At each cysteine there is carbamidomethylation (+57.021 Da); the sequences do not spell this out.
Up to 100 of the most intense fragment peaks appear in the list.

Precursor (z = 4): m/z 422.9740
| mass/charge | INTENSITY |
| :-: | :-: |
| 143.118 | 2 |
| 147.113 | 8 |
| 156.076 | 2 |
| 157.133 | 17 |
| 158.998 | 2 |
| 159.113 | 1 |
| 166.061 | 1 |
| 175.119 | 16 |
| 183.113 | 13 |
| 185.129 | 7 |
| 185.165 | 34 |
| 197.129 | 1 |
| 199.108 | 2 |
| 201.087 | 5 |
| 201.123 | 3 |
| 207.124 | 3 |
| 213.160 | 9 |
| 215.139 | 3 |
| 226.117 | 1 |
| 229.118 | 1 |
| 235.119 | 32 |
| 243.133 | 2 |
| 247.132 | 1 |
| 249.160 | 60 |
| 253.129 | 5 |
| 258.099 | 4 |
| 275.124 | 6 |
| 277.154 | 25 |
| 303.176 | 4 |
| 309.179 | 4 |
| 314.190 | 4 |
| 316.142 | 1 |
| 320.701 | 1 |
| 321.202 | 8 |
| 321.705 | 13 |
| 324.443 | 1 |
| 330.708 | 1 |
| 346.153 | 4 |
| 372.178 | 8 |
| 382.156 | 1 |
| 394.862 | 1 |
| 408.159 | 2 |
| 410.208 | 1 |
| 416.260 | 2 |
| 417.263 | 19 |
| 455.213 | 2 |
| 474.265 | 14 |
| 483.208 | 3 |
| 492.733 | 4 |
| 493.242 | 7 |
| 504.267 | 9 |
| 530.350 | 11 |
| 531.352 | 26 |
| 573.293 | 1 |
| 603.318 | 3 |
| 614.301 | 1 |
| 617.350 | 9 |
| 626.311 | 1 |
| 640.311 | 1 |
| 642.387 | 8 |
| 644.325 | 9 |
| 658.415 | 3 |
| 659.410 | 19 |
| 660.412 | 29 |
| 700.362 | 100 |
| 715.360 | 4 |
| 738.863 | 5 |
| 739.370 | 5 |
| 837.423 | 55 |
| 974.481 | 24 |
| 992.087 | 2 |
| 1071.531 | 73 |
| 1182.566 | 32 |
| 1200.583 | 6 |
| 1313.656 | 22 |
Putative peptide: VLYLEPHHPEGLER
Reliability: 99%
Elemental formula: C77H117N21O22
Calculated mass: 1687.8682 Da
Error: -0.8 ppm
Matched intensity: 64%
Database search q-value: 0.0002
Explained peaks: y1 (175.119), y4 (474.265), y6 (700.362), y7 (837.423), y8 (974.481), y9 (1071.531), y10 (1200.583), y11 (1313.656), y12++ (738.863), b2 (213.160), y7-H2O++ (410.208), y10-H2O (1182.566), a2 (185.165), int PH-CO (207.124), int LE-CO (215.139), int PH (235.119), int LE (243.133), int HH-CO (247.132), int LY-CO (249.160), int HH (275.124), int LY (277.154), int PHH (372.178), y12++ 13C (739.370)

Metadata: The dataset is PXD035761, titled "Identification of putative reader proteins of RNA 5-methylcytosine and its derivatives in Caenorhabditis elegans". The sample was obtained from Caenorhabditis elegans. The sample: material: whole worm lysate, RNA bait pulldown; time: gravid adult; medium: NGM plates with E. coli HB101. Digested with trypsin. The peptides were measured on Q Exactive. The peak lists were processed by MaxQuant, which moves fragments of known charge to their 1+ m/z.